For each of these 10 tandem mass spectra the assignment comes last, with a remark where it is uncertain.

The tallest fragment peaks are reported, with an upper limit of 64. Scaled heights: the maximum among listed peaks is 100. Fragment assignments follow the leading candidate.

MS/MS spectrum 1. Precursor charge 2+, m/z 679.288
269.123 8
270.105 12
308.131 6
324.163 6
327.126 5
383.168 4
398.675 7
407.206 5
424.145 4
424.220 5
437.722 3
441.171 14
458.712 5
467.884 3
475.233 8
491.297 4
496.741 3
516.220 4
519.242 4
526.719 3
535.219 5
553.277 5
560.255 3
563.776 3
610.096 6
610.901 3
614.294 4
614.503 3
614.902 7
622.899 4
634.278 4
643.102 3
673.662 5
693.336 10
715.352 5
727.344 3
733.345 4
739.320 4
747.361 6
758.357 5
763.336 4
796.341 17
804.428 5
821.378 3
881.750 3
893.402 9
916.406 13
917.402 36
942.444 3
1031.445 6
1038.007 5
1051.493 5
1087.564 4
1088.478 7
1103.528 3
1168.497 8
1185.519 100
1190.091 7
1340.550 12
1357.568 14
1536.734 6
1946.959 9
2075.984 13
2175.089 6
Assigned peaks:
mz,ion
1185.519,y11
917.402,y8
1357.568,precursor
441.171,b5
270.105,b3
1168.497,y11-NH3
269.123,int PGN
1088.478,y10
1031.445,y9
327.126,b4
424.145,b5-NH3
634.278,y5
516.220,y9(2+)
763.336,y6
Leading candidate: GDPGNPGQ(deam)DSQER [likely]; or GDPGN(deam)PGQDSQER [unlikely]
Species: Homo sapiens
Neutral mass: 1356.561 Da

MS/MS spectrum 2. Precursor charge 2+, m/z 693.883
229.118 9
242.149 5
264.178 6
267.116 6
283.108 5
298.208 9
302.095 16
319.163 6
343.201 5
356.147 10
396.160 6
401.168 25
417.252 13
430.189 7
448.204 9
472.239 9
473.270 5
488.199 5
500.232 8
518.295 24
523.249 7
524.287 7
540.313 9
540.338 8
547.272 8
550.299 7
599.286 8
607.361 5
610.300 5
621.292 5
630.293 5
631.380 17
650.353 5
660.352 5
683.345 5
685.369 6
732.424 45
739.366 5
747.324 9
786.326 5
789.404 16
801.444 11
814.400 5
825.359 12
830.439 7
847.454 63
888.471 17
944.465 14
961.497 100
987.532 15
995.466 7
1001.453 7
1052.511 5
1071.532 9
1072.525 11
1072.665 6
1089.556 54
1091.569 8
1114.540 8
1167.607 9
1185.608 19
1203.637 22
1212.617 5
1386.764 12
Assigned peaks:
mz,ion
961.497,y8
847.454,y7
1089.556,y9
732.424,y6
518.295,y4
1185.608,y10-NH3
631.380,y5
944.465,y8-NH3
417.252,y3
1386.764,precursor
1072.525,y9-NH3
298.208,b3
1071.532,y9-H2O
540.313,b5
472.239,y8-H2O(2+)
830.439,y7-NH3
685.369,precursor-NH3(2+)
242.149,int LQ
739.366,b7-NH3
Leading candidate: ALLQNN(deam)TLTELR [confident]
Explained intensity: 54%
Species: Homo sapiens
Neutral mass: 1385.751 Da

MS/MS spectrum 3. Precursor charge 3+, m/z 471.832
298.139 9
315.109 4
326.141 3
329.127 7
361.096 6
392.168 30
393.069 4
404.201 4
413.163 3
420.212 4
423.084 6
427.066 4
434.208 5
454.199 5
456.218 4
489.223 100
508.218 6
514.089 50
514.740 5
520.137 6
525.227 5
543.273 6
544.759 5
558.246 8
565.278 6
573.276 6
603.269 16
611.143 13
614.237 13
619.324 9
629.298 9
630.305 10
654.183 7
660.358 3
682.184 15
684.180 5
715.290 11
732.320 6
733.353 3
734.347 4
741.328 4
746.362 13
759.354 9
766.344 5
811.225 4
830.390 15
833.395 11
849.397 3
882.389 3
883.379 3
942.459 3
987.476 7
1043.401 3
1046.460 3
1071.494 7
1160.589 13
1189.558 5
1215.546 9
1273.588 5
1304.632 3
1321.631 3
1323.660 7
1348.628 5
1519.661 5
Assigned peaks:
mz,ion
489.223,y4
514.089,b3
392.168,y3
603.269,y5
682.184,b5
611.143,b4
715.290,y6-NH3
298.139,int PAE
329.127,int C(cam)PA
654.183,a5
732.320,y6
811.225,b6
1043.401,y9-NH3
882.389,y8-H2O
883.379,y8-NH3
Leading candidate: C(cys)MC(cam)PAENPGC(cam)R [probable]
Explained intensity: 48%
Species: Homo sapiens
Neutral mass: 1412.474 Da

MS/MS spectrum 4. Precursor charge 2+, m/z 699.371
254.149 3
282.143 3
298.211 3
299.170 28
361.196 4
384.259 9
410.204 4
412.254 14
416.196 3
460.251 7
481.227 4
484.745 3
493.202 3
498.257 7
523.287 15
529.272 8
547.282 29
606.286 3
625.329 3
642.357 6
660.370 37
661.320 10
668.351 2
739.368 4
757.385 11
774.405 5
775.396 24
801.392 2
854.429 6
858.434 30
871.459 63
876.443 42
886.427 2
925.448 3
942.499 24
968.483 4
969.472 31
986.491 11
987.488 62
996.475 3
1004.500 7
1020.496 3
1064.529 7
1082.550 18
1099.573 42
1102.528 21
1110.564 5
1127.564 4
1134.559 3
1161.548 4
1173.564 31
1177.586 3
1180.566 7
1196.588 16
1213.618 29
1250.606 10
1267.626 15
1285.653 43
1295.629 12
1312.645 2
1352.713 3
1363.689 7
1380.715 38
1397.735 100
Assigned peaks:
mz,ion
1397.735,precursor
1099.573,y10
660.370,y6
969.472,y9-NH3
858.434,y8
1213.618,y11
547.282,y5
299.170,b3
775.396,y7
1082.550,y10-NH3
1196.588,y11-NH3
523.287,b5-NH3
1267.626,y12-NH3
412.254,b4
986.491,y9
757.385,y7-H2O
384.259,a4
529.272,y5-H2O
460.251,y4
642.357,y6-H2O
968.483,y9-H2O
484.745,y9-H2O(2+)
282.143,b3-NH3
Leading candidate: IANLQT(-h2o)DLSDGLR [likely]; or IANLQTD(-h2o)LSDGLR [unlikely]
Neutral mass: 1396.727 Da

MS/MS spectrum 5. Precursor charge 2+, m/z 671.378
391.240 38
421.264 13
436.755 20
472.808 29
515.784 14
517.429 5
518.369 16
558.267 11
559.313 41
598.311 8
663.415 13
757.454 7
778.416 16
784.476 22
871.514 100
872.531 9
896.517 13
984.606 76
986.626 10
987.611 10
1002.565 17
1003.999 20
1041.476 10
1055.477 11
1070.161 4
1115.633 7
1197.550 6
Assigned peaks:
mz,ion
871.514,y7
984.606,y8
784.476,y6
1002.565,b9-H2O
421.264,y3
558.267,b5
Leading candidate: DEILSLIHVFR [possible]
Neutral mass: 1340.741 Da

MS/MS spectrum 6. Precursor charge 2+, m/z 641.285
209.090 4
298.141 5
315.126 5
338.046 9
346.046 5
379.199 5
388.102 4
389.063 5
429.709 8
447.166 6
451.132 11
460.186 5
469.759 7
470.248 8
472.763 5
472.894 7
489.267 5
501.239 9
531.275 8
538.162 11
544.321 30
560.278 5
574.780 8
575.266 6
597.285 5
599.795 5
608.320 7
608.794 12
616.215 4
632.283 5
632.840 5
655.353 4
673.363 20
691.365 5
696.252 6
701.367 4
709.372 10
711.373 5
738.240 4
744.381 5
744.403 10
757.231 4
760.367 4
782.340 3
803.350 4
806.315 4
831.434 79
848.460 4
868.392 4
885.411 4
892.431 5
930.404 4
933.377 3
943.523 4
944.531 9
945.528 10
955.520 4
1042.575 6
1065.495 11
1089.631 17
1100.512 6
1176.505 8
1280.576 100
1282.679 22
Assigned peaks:
mz,ion
831.434,y7
544.321,y4
673.363,y5
538.162,b4
451.132,b3
744.403,y6
338.046,b2
472.763,y8(2+)
632.283,precursor-H2O(2+)
738.240,b6
655.353,y5-H2O
Leading candidate: C(cys)DISAEIQQR [probable]
Explained intensity: 31%
Species: Homo sapiens
Neutral mass: 1280.555 Da

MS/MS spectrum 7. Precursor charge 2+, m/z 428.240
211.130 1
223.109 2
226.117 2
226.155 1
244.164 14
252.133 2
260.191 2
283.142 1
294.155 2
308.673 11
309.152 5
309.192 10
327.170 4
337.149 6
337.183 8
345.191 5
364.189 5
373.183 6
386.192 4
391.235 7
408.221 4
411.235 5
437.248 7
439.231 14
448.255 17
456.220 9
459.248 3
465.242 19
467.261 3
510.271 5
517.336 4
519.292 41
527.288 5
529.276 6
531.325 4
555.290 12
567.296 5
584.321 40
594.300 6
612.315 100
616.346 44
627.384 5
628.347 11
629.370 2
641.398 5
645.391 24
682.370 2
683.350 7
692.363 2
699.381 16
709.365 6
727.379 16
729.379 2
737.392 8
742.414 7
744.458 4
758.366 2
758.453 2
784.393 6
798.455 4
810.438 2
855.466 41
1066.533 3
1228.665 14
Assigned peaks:
mz,ion
612.315,b7
616.346,y6
519.292,y5
855.466,precursor
584.321,a7
465.242,b6
448.255,y4
699.381,y7
244.164,y2
308.673,y6(2+)
309.192,a4
337.183,b4
437.248,a6
391.235,y3
594.300,b7-H2O
373.183,int PAGF
709.365,b8
798.455,y8
408.221,b5
226.117,int PAG
252.133,int T(-h2o)PA
226.155,y2-H2O
Leading candidate: GVT(-h2o)PAGFPK [probable]
Explained intensity: 63%
Species: Homo sapiens
Neutral mass: 854.465 Da

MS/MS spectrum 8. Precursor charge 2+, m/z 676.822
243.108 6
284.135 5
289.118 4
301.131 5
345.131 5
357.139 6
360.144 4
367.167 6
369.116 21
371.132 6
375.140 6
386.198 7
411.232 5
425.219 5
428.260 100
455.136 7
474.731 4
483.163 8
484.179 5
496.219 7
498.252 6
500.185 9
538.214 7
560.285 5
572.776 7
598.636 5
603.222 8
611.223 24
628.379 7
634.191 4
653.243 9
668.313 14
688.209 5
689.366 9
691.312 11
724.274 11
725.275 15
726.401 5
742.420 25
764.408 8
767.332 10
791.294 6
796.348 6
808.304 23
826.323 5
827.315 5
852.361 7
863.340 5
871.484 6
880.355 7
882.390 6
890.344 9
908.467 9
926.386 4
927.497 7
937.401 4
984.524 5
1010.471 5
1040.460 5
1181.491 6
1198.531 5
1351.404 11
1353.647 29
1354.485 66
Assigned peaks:
mz,ion
428.260,y4
742.420,y7
611.223,b6
808.304,b8-H2O
369.116,b3
725.275,b7
668.313,precursor-NH3(2+)
483.163,b5
572.776,y11(2+)
927.497,y9
628.379,y6
243.108,int GGQ
411.232,y4-NH3
826.323,b8
984.524,y10
Leading candidate: (pyro)-EPC(cam)GGQNTVPGVR [likely]
Neutral mass: 1351.629 Da

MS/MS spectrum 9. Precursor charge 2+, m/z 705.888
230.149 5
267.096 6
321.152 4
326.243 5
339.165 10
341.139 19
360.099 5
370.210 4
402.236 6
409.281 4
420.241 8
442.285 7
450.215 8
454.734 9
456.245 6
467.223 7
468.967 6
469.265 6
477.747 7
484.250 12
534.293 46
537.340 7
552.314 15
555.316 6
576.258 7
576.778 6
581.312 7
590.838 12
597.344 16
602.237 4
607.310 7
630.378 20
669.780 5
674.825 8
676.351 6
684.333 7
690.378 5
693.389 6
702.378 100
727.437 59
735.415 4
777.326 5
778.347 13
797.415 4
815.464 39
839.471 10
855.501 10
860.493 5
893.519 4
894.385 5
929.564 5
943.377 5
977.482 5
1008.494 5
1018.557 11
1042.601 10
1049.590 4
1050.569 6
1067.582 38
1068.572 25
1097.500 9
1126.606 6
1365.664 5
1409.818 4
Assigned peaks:
mz,ion
727.437,y7
534.293,y10(2+)
1067.582,y10
630.378,y6
590.838,y11(2+)
855.501,y8
420.241,y4
684.333,b6
402.236,y4-H2O
230.149,y2-H2O
Leading candidate: MVIPN(deam)QPPLTATK [probable]; or MVIPNQ(deam)PPLTATK [unlikely]
Explained intensity: 29%
Species: Homo sapiens
Neutral mass: 1409.761 Da

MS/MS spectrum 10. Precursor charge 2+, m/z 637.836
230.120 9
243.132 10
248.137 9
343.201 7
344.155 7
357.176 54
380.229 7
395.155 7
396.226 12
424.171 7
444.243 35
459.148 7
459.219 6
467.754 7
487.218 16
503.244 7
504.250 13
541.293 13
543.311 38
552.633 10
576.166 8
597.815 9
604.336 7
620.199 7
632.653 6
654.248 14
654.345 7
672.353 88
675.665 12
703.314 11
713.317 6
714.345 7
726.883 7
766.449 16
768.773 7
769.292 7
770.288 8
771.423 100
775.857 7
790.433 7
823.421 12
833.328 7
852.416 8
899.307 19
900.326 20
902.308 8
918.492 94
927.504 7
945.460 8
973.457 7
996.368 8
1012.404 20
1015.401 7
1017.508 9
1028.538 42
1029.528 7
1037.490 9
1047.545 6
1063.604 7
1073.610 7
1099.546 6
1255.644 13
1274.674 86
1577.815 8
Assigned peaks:
mz,ion
771.423,y7
918.492,y8
672.353,y6
357.176,b3
1028.538,y9-H2O
543.311,y5
444.243,y4
487.218,b4-NH3
504.250,b4
1029.528,y9-NH3
714.345,b6-H2O
343.201,y3
654.345,y6-H2O
Leading candidate: DLQFVEVTD(-h2o)VK [likely]; or DLQFVEVT(-h2o)DVK [unlikely]
Species: Homo sapiens
Neutral mass: 1273.657 Da

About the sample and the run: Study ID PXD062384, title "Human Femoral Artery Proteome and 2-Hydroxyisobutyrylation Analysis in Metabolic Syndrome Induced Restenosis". The biological source of the sample is Homo sapiens. Tissue ground in liquid nitrogen, lysed in Triton X-100 buffer with protease inhibitors, acetone precipitated, trypsin digested, reduced and alkylated, desalted on Strata X SPE; Khib peptide enrichment for the modification analysis; timsTOF Pro LC-MS/MS. Peptides were produced with trypsin as the protease. Data were collected on timsTOF Pro. Fragment peaks have been charge-reduced to 1+ wherever their charge could be determined.